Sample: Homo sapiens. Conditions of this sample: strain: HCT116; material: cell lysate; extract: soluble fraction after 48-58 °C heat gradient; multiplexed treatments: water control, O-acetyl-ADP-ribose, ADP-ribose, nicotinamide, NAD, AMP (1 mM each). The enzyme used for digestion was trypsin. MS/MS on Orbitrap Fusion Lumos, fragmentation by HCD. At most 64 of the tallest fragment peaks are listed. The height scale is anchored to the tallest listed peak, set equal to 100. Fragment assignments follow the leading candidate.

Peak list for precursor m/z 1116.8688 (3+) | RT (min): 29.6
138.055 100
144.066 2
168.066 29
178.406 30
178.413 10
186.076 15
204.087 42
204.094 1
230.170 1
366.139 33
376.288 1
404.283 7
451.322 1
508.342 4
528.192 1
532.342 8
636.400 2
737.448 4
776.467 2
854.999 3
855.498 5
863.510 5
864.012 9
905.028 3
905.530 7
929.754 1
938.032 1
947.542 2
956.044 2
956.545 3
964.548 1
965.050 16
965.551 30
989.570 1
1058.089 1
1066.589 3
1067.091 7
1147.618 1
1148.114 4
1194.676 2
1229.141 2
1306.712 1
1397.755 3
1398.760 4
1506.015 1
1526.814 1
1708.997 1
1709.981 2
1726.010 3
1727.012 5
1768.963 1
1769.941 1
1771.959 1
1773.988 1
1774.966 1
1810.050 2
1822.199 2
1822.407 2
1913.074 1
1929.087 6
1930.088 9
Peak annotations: 451.322 = y1 +K(tmtpro), 508.342 = y2 +G, 636.400 = y3 +Q, 737.448 = y4 +T, 1194.676 = y8, 404.283 = b1 +(tmtpro)-V, 532.342 = b2 +Q, 776.467 = b4 +PF, 989.570 = b6 +NV, 376.288 = a1, 138.055 = HexNAc fragment, 144.066 = HexNAc fragment, 168.066 = HexNAc-2H2O, 186.076 = HexNAc-H2O, 204.087 = HexNAc, 366.139 = HexHexNAc, 528.192 = Hex2HexNAc, 863.510 = Y0(2+), 965.050 = Y1(2+), 1066.589 = Y2(2+), 1147.618 = Y3(2+), 1726.010 = Y0, 1929.087 = Y1, 864.012 = Y0(2+) iso1, 965.551 = Y1(2+) iso1, 1067.091 = Y2(2+) iso1, 1727.012 = Y0 iso1, 1930.088 = Y1 iso1
Peptide: (tmtpro)-VQPFN(HexNAc4Hex5)VTQGK(tmtpro) (strong)
Molecular formula: C128[13C]14H232N20[15N]4O66 | Theoretical neutral mass: 3347.5887 Da | Mass error: -1.2 ppm | Backbone bonds with an ion: 7 of 9 | Source protein: Lysosome-associated membrane glycoprotein 2 (LAMP2, P13473) | Residues: 352-361 | Observed mass: 3347.585 Da | Order taken from the database: P3-F4, N5-V6